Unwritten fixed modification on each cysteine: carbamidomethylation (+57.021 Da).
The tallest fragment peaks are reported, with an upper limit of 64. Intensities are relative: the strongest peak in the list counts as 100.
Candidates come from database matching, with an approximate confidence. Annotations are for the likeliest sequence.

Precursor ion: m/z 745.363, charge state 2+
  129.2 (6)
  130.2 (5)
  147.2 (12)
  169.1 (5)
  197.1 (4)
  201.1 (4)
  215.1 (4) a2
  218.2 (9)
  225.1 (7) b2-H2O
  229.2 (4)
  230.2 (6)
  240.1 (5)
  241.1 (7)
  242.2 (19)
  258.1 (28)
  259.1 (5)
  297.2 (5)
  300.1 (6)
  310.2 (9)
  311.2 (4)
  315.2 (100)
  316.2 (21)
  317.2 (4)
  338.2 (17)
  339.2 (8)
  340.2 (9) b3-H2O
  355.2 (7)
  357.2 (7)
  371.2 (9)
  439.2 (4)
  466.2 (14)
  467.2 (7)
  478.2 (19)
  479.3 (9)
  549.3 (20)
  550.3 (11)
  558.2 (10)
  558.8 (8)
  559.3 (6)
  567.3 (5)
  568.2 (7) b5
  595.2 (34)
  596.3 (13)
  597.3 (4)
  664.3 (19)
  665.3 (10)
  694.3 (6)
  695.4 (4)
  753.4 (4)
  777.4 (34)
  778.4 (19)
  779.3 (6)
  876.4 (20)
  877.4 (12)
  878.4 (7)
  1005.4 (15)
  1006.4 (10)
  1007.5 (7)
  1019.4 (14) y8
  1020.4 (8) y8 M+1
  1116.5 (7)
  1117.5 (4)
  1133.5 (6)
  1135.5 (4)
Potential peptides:
- EIDLPLWEGMMR, low

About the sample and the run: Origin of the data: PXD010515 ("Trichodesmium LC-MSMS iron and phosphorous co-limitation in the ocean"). The sample comes from Trichodesmium erythraeum IMS101. The proteins were cleaved with trypsin. Instrument used: Orbitrap Fusion. Low-resolution MS/MS; allow 0.5 m/z on fragment masses.